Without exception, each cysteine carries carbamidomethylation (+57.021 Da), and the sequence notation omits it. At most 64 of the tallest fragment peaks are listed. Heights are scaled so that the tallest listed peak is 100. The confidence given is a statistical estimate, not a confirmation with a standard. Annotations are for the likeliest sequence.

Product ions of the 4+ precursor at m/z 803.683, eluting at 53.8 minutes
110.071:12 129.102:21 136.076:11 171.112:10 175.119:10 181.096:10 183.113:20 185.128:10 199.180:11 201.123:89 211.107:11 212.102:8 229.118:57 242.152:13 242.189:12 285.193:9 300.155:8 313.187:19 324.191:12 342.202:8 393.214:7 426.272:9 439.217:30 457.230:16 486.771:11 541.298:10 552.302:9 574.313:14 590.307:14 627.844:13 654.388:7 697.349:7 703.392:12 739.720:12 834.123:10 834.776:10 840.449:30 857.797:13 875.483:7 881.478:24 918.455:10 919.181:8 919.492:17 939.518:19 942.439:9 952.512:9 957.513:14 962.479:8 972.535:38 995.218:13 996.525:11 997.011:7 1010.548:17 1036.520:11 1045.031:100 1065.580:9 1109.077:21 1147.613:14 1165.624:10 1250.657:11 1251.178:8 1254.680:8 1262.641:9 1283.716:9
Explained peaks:
  175.119 y_1
  590.307 y_5
  703.392 y_6
  840.449 y_7
  939.518 y_8
  1010.548 y_9
  1147.613 y_10
  574.313 y_10²⁺
  1262.641 y_11
  918.455 y_16²⁺
  1045.031 y_19²⁺
  1109.077 y_20²⁺
  739.720 y_20³⁺
  1165.624 y_21²⁺
  1250.657 y_23²⁺
  834.123 y_23³⁺
  857.797 y_24³⁺
  881.478 y_25³⁺
  919.181 y_26³⁺
  957.513 y_27³⁺
  995.218 y_28³⁺
  229.118 b_2
  342.202 b_3
  457.230 b_4
  1036.520 y_19-NH3²⁺
  211.107 b_2-H2O
  324.191 b_3-H2O
  439.217 b_4-H2O
  552.302 b_5-H2O
  201.123 a_2
  171.112 internal GL
  185.128 internal IA
  242.152 internal AGL
  242.189 internal IK
  300.155 internal DIA
  313.187 internal IAAG
  110.071 H immonium
First choice: EVLDIAAGLIKPGVTTEEIDHAVHLACIAR
Posterior probability: 99%
Modified residues: only the fixed ones
Explained intensity: 70%
Taxon: Bos taurus
Neutral mass: 3210.703 Da
Order not fixed by the main ion series: E1-V2, G8-L9, P12-V14, T15-I19, A26-A29

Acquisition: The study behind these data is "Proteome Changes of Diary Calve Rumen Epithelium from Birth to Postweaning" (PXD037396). The sample was sourced from Bos taurus. The sample: strain: Holstein; material: rumen epithelium. Proteins were subjected to digestion with trypsin. Fragmentation by HCD; spectra measured on Q Exactive HF.